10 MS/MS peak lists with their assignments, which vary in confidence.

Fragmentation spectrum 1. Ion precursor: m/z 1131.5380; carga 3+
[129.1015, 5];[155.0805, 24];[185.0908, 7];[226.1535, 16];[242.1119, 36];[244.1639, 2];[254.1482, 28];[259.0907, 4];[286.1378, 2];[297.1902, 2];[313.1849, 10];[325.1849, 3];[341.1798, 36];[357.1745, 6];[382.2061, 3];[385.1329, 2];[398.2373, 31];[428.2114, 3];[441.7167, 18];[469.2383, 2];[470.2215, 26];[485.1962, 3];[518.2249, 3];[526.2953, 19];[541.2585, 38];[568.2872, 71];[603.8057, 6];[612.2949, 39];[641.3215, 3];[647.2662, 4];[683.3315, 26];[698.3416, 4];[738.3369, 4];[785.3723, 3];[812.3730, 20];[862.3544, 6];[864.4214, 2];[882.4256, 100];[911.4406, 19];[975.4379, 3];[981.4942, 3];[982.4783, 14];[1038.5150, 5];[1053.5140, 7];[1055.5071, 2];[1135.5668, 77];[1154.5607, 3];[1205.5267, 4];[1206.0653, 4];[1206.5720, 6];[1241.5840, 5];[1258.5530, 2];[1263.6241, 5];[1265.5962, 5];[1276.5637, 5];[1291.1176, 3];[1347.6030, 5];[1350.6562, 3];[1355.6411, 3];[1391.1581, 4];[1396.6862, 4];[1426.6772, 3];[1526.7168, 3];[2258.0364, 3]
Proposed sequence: [Carbamyl]-AAGVEAAAEVAATEIKMEEESGAPGVPSGNGAPGPK (50%) or AAGVEAAAEVAATEIK[Carbamyl]MEEESGAPGVPSGNGAPGPK (10%)
Marked peaks (first sequence): y4 = 398.2373, y6 = 526.2953, y2-H2O = 226.1535, y1-H2O = 129.1015, y10-NH3 = 864.4214, y2 = 244.1639

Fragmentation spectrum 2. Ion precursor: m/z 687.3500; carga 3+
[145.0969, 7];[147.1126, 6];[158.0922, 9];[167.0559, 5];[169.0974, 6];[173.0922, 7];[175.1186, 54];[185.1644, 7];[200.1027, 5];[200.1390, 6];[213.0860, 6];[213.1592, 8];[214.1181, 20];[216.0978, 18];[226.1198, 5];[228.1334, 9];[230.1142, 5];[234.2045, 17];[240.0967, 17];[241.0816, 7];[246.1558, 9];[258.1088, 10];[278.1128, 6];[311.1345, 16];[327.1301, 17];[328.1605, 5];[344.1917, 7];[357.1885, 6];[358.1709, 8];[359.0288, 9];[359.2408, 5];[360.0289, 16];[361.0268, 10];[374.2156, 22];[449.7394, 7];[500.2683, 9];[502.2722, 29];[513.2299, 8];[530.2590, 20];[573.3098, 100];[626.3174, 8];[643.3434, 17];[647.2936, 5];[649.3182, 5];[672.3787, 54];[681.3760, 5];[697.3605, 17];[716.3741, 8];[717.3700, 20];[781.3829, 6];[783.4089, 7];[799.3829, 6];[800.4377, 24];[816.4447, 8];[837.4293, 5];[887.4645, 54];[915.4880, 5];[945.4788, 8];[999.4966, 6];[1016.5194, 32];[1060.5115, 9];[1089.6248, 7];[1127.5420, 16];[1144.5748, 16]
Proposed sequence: [Carbamyl]-TAKDALSSVQESQVAQQAR (99%)
Matched intensity: 66%
Bond coverage: 15 of 18
Marked peaks: y5 = 573.3098, y6 = 672.3787, y8 = 887.4645, y1 = 175.1186, y9 = 1016.5194, y4 = 502.2722, y7 = 800.4377, y3 = 374.2156, b5 = 530.2590, b2 = 216.0978, b6 = 643.3434, internal QE-H2O = 240.0967, y10 = 1144.5748, y10-NH3 = 1127.5420, internal QE = 258.1088, internal VQ = 228.1334, y2 = 246.1558, y1-NH3 = 158.0922, b5-NH3 = 513.2299, b6-NH3 = 626.3174, y7-NH3 = 783.4089, b3 = 344.1917, b9-H2O++ = 449.7394, y9-NH3 = 999.4966, internal AK = 200.1390, y3-NH3 = 357.1885, b8-H2O = 799.3829, internal AQQ = 328.1605, internal AQ = 200.1027, b4++ = 230.1142

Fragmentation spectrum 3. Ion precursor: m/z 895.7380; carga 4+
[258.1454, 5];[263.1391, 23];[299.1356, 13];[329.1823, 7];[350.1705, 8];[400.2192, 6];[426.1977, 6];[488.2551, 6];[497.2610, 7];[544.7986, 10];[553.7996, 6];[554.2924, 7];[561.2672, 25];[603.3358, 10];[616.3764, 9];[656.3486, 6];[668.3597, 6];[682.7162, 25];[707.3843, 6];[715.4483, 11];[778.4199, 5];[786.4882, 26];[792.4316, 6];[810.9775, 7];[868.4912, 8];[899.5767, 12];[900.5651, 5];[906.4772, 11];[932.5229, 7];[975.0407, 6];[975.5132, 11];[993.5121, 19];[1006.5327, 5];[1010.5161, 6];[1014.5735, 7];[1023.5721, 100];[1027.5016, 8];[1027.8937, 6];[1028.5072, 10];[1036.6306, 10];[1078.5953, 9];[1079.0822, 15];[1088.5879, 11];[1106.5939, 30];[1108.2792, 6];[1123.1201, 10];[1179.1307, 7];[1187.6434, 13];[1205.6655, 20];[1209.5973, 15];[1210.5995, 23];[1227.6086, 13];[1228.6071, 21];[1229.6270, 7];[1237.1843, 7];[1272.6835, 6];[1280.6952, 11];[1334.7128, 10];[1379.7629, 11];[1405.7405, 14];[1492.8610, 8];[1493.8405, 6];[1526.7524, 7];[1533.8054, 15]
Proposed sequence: GSLAAVAHAQSLVEAQPNVDKLVEDHLAVQSLIR at M+1 (90%)
Matched intensity: 69%
Bond coverage: 23 of 33
Marked peaks: y18++ = 1023.5721, b12 = 1106.5939, y7 = 786.4882, y18+++ = 682.7162, b13 = 1205.6655, b11 = 993.5121, b16 = 1533.8054, y19-NH3++ = 1079.0822, b15 = 1405.7405, y21++ = 1187.6434, y8 = 899.5767, y11 = 1280.6952, b10 = 906.4772, y12 = 1379.7629, y6 = 715.4483, b11-H2O = 975.5132, b12-H2O = 1088.5879, b14 = 1334.7128, y20++ = 1123.1201, y9 = 1036.6306, b13++ = 603.3358, b12-H2O++ = 544.7986, y5 = 616.3764, y19-H2O++ = 1078.5953, y15++ = 868.4912, y13 = 1492.8610, y18-H2O++ = 1014.5735, b11++ = 497.2610, y21-NH3++ = 1179.1307, y22++ = 1237.1843, internal PNVDK = 554.2924, y14++ = 810.9775, b4 = 329.1823, y17++ = 975.0407, b12++ = 553.7996, b8 = 707.3843, b11-H2O++ = 488.2551, b5 = 400.2192, internal EAQP = 426.1977, b9 = 778.4199, b3 = 258.1454

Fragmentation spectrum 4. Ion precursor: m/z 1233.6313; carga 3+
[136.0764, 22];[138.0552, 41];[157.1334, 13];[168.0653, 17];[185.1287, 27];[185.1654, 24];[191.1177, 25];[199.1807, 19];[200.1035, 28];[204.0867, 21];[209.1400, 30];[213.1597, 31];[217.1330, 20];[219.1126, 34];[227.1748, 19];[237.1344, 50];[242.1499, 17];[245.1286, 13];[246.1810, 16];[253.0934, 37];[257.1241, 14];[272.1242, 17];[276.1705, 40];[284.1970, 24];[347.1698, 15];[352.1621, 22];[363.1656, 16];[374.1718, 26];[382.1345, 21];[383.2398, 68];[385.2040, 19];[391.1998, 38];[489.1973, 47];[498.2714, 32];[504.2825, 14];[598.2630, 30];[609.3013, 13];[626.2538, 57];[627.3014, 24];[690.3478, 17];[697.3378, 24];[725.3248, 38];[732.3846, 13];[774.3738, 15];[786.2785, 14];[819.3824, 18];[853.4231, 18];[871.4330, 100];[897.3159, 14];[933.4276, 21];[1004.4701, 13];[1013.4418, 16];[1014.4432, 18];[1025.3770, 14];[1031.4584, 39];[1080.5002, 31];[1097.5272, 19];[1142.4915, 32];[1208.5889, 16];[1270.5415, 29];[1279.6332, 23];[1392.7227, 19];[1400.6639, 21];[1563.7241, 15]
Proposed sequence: FKDLGEENFKALVLIAFAQYLQQC[Carbamidomethyl]PFEDHVK at M+1 (90%)
Matched intensity: 84%
Bond coverage: 19 of 30
Marked peaks: y7 = 871.4330, y3 = 383.2398, internal PFEDH = 626.2538, internal HV = 237.1344, internal PFED = 489.1973, b2 = 276.1705, y8 = 1031.4584, internal PFEDHV = 725.3248, b3 = 391.1998, internal DH = 253.0934, internal AF = 219.1126, y4 = 498.2714, y9-NH3 = 1142.4915, b9 = 1080.5002, internal LV = 213.1597, internal HV-CO = 209.1400, y10-NH3 = 1270.5415, internal AQ = 200.1035, internal AL = 185.1287, b3-NH3 = 374.1718, internal AF-CO = 191.1177, y5 = 627.3014, internal ALV = 284.1970, internal LV-CO = 185.1654, b11 = 1279.6332, internal DHV = 352.1621, imm(Y) = 136.0764, y11 = 1400.6639, b8 = 933.4276, internal EDH = 382.1345, internal PF-CO = 217.1330, internal LI-CO = 199.1807, b12 = 1392.7227, internal LI = 227.1748, y8-NH3 = 1014.4432, b7 = 819.3824, y7-H2O = 853.4231, b6 = 690.3478, internal LQ = 242.1499, b10 = 1208.5889, y2 = 246.1810, y8-H2O = 1013.4418, internal AQY = 363.1656, internal FAQ = 347.1698, y12 = 1563.7241, y6 = 774.3738, b4 = 504.2825, internal QQ = 257.1241, internal PF = 245.1286, y5-H2O = 609.3013, internal AL-CO = 157.1334

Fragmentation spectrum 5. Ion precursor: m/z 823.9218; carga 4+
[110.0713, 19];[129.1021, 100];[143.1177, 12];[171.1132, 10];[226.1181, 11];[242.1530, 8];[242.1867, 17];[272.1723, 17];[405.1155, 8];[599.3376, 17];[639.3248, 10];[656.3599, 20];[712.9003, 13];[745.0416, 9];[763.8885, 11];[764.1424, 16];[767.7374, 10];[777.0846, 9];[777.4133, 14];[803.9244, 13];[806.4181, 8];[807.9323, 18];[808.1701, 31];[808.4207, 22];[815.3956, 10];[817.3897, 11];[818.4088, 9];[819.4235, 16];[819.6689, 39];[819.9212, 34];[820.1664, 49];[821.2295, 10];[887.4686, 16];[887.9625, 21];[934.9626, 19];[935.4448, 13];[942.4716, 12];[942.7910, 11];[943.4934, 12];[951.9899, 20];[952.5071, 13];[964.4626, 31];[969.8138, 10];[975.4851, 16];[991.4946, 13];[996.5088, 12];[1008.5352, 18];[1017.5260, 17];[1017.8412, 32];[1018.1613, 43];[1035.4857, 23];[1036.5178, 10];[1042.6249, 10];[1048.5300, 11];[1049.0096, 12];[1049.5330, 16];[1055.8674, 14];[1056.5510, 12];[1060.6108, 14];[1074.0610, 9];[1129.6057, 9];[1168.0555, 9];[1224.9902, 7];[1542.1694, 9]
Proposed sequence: KIKVDEFVTHNLSFDEINKAFELM[Oxidation]HSGK (90%)
Matched intensity: 59%
Bond coverage: 12 of 27
Marked peaks: y1-H2O = 129.1021, precursor-NH3++++ 13C2 = 820.1664, precursor-NH3++++ = 819.6689, precursor-NH3++++ 13C = 819.9212, y26+++ = 1017.8412, y8 = 964.4626, y9 = 1035.4857, b15++ 13C = 887.9625, b11++ = 656.3599, b16++ = 951.9899, imm(H) = 110.0713, y16++ = 934.9626, precursor-CH4SO++++ = 807.9323, b17++ = 1008.5352, b2 = 242.1867, b10++ = 599.3376, precursor-H2O++++ = 819.4235, b15++ = 887.4686, b27+++ = 1049.5330, b20+++ 13C = 777.4133, b9 = 1060.6108, b12++ = 712.9003, y17++ = 991.4946, b18-H2O++ = 1056.5510, y18++ = 1048.5300, y7 = 817.3897, y11++ = 639.3248, y19+++ = 745.0416, b19++ = 1129.6057, b20+++ = 777.0846

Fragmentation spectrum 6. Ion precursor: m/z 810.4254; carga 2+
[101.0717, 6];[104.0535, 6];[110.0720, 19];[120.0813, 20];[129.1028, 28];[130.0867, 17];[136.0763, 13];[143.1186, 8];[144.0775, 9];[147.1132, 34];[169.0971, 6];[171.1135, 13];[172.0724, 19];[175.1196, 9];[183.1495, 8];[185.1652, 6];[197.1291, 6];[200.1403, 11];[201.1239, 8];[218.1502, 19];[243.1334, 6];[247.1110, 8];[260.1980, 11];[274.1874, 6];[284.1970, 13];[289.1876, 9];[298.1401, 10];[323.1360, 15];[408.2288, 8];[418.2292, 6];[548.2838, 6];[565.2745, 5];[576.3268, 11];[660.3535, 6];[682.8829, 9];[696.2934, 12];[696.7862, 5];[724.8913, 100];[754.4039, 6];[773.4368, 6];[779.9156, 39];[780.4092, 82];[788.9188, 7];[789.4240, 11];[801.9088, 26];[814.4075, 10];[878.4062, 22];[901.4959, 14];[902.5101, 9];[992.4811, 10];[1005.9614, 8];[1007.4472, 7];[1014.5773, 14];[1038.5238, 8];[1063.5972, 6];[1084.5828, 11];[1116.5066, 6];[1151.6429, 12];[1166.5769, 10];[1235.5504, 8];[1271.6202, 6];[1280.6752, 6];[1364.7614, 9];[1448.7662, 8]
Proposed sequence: [Carbamyl]-QPAEHLQLLEEAAK (99%)
Matched intensity: 49%
Bond coverage: 11 of 13
Marked peaks: y13++ = 724.8913, y1 = 147.1132, y1-H2O = 129.1028, precursor-NH3++ = 801.9088, imm(H) = 110.0720, y2 = 218.1502, b1 = 172.0724, y1-NH3 = 130.0867, b3-NH3 = 323.1360, y8 = 901.4959, y9 = 1014.5773, y10 = 1151.6429, y10++ = 576.3268, y2-H2O = 200.1403, internal PAE = 298.1401, a1 = 144.0775, y3 = 289.1876, y13 = 1448.7662, y2-NH3 = 201.1239, y7 = 773.4368, imm(Q) = 101.0717, internal PAEHL = 548.2838, y4 = 418.2292, y6 = 660.3535, internal LE = 243.1334, y11 = 1280.6752, internal PA = 169.0971

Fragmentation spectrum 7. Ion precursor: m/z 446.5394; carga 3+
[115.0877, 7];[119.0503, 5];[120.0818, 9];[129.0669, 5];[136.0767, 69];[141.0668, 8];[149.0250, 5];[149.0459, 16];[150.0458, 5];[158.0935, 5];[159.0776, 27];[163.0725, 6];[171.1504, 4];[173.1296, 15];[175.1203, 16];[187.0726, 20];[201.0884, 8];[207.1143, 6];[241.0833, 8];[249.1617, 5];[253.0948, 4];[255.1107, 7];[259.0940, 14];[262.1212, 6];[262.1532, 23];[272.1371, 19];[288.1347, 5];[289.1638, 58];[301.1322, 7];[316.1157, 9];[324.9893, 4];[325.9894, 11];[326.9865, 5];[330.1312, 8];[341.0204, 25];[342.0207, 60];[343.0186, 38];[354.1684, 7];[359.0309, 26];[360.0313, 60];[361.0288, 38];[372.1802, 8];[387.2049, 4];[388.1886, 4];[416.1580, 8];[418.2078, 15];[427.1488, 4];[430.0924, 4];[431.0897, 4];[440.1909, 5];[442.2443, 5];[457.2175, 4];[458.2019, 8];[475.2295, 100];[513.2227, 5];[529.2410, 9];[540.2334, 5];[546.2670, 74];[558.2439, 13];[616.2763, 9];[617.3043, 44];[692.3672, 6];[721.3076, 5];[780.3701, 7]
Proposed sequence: DAQ[Deamidated]ELYAAGENR (99%)
Matched intensity: 55%
Bond coverage: 9 of 11
Marked peaks: y4 = 475.2295, y5 = 546.2670, imm(Y) = 136.0767, y2 = 289.1638, y6 = 617.3043, a2 = 159.0776, b2 = 187.0726, y2-NH3 = 272.1371, y1 = 175.1203, y3 = 418.2078, internal Q[Deamidated]E = 259.0940, b5 = 558.2439, b3 = 316.1157, y5-NH3 = 529.2410, y4-NH3 = 458.2019, internal AQ[Deamidated] = 201.0884, internal Q[Deamidated]E-H2O = 241.0833, internal Q[Deamidated]EL = 372.1802, internal AQ[Deamidated]E = 330.1312, internal Q[Deamidated]EL-H2O = 354.1684, y7 = 780.3701, b6 = 721.3076, b5-H2O = 540.2334, internal AG = 129.0669, y1-NH3 = 158.0935, b4-H2O = 427.1488, y4-H2O = 457.2175

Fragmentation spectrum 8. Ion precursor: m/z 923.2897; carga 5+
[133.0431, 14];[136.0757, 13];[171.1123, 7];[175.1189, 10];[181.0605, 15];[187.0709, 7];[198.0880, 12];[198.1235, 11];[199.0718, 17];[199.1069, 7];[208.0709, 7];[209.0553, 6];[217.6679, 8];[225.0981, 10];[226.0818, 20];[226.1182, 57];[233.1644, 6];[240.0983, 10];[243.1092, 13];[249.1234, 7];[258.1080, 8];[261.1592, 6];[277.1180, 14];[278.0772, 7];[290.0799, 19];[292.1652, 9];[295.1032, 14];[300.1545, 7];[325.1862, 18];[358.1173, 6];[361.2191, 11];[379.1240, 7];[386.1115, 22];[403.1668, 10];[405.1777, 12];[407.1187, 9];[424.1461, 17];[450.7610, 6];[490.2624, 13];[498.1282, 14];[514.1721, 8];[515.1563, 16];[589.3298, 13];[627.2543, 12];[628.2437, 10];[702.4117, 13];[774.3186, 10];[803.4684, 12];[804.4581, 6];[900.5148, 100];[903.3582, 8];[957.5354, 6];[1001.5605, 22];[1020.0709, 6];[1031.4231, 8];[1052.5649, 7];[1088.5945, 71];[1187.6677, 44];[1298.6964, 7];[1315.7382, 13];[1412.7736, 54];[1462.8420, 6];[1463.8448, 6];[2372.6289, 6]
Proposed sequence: QNC[Carbamidomethyl]ELFEQLGEYKFQNALLVRYTKKVPQVSTPTLVEVSR (90%)
Matched intensity: 80%
Bond coverage: 12 of 38
Marked peaks: y8 = 900.5148, y10 = 1088.5945, internal PQ = 226.1182, y13 = 1412.7736, y11 = 1187.6677, b3-NH3 = 386.1115, y9 = 1001.5605, b2-NH3 = 226.0818, internal C[Carbamidomethyl]E = 290.0799, internal VPQ = 325.1862, b4-NH3 = 515.1563, internal FE = 277.1180, imm(C(cam)) = 133.0431, b2 = 243.1092, imm(Y) = 136.0757, y5 = 589.3298, y6 = 702.4117, y4 = 490.2624, y7 = 803.4684, b5-H2O = 627.2543, internal FEQ = 405.1777, y3 = 361.2191, internal PQ-CO = 198.1235, b2-H2O = 225.0981, b6-H2O = 774.3186, b5-NH3 = 628.2437, internal C[Carbamidomethyl]EL = 403.1668, internal EQ-H2O = 240.0983, y1 = 175.1189, internal YK = 292.1652, b7-H2O = 903.3582, b4-H2O = 514.1721, b8-H2O = 1031.4231, internal EQ = 258.1080, y12-NH3 = 1298.6964, internal FE-CO = 249.1234, internal LG = 171.1123, internal TP = 199.1069, internal GE = 187.0709, internal LGE = 300.1545, internal LF-CO = 233.1644, internal LF = 261.1592, y8++ = 450.7610

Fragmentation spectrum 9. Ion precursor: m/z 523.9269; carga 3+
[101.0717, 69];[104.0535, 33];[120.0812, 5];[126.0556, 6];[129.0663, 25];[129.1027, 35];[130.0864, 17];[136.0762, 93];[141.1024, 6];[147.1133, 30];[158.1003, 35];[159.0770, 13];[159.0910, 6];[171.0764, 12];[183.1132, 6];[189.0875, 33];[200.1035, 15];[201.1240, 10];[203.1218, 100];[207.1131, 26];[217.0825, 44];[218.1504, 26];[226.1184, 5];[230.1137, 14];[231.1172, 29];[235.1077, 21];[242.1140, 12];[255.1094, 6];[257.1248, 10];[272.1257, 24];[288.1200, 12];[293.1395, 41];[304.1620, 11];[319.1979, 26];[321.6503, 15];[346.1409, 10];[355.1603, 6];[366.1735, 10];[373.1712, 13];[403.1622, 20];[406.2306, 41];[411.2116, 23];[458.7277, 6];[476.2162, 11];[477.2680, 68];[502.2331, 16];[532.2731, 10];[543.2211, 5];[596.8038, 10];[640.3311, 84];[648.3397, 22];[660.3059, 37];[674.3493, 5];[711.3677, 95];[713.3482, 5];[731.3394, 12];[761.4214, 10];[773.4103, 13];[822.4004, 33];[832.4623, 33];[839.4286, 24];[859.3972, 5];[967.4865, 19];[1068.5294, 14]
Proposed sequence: MVGDVTGAQAYASTAK (99%)
Matched intensity: 76%
Bond coverage: 13 of 15
Marked peaks: a2 = 203.1218, y7 = 711.3677, imm(Y) = 136.0762, y6 = 640.3311, imm(Q) = 101.0717, y5 = 477.2680, y4 = 406.2306, b7 = 660.3059, y1-H2O = 129.1027, y8-NH3 = 822.4004, imm(M) = 104.0535, internal ST = 189.0875, y1 = 147.1133, b2 = 231.1172, y3 = 319.1979, y2 = 218.1504, internal AY-CO = 207.1131, internal GA = 129.0663, y8 = 839.4286, internal VGD = 272.1257, y8-H2O++ = 411.2116, internal AY = 235.1077, b4 = 403.1622, y10 = 967.4865, y1-NH3 = 130.0864, b5 = 502.2331, internal AQ = 200.1035, y11 = 1068.5294, internal TGA = 230.1137, internal TG = 159.0770, internal GDVT = 373.1712, internal ST-H2O = 171.0764, b8 = 731.3394, internal GAQ = 257.1248, y2-NH3 = 201.1240, b9 = 859.3972

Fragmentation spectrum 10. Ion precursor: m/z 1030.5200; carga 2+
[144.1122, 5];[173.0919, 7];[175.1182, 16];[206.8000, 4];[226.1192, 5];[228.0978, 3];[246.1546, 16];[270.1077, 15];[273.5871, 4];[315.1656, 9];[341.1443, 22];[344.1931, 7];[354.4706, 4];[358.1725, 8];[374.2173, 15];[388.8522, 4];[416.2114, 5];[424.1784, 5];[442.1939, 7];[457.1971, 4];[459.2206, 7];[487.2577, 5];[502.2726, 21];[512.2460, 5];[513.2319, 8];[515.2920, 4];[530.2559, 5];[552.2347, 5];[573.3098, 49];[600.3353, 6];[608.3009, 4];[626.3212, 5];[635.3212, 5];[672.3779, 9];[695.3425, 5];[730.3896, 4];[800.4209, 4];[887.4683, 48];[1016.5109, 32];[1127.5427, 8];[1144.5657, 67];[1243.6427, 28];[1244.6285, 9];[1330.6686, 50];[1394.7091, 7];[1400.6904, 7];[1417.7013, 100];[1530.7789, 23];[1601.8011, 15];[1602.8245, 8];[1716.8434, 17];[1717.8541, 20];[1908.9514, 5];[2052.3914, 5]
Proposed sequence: [Carbamyl]-TAKDALSSVQESQVAQQAR (75%) or TAK[Carbamyl]DALSSVQESQVAQQAR (20%)
Marked peaks (first sequence): y13 = 1417.7013, y10 = 1144.5657, y12 = 1330.6686, y5 = 573.3098, y8 = 887.4683, y9 = 1016.5109, y11 = 1243.6427, y14 = 1530.7789, y4 = 502.2726, y16 13C = 1717.8541, y16 = 1716.8434, y1 = 175.1182, y2 = 246.1546, y3 = 374.2173, y15 = 1601.8011, y6 = 672.3779, internal AKD = 315.1656, b5-NH3 = 513.2319, y10-NH3 = 1127.5427, b4-NH3 = 442.1939, b4 = 459.2206, b3 = 344.1931, y13-NH3 = 1400.6904, b5 = 530.2559, b6-NH3 = 626.3212, b5-H2O = 512.2460

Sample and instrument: Sample: Homo sapiens. The protease used was trypsin. MS2 fragmentation method: HCD.